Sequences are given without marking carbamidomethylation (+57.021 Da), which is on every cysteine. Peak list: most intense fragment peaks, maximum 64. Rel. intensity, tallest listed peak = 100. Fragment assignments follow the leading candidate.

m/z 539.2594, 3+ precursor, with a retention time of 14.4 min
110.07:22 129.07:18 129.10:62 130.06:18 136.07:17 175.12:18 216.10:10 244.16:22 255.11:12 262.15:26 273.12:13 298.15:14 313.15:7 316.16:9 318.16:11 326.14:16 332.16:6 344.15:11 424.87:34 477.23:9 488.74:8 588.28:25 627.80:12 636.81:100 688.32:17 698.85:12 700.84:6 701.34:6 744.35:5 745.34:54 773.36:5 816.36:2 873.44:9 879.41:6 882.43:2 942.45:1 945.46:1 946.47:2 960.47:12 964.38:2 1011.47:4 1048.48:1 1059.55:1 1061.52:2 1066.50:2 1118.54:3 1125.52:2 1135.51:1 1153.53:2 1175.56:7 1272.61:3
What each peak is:
- y1 +R, 175.12
- y2 +S, 262.15
- y6, 688.32
- y7 +G, 745.34
- y8 +K, 873.44
- y9 +S, 960.47
- y10 +T, 1061.52
- y11 +G, 1118.54
- y12 +G, 1175.56
- y12++, 588.28
- y13 +P, 1272.61
- y13++, 636.81
- y15++ +GA, 700.84
- y16++ +S, 744.35
- b2 +AG, 129.07
- b3 +S, 216.10
- b4 +G, 273.12
- b5 +A, 344.15
- y9-H2O, 942.45
- y13-H2O++, 627.80
- b4-H2O, 255.11
- b5-H2O, 326.14
- a5, 316.16
- int. SGAP, 313.15
- y15++ 13C, 701.34
Best candidate: AGSGAPGGTSKGPAEESR (99%)
Mass error: -2.1 ppm
Matched intensity: 60%
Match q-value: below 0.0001
Source protein: Tyrosine-protein kinase ABL1 (ABL1, P00519)
Order not shown by the fragments: A1-G2, P13-E16

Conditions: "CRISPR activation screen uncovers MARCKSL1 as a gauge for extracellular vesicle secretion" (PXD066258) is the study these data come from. Sample species: Homo sapiens. Protease: trypsin. MS/MS fragmentation: HCD.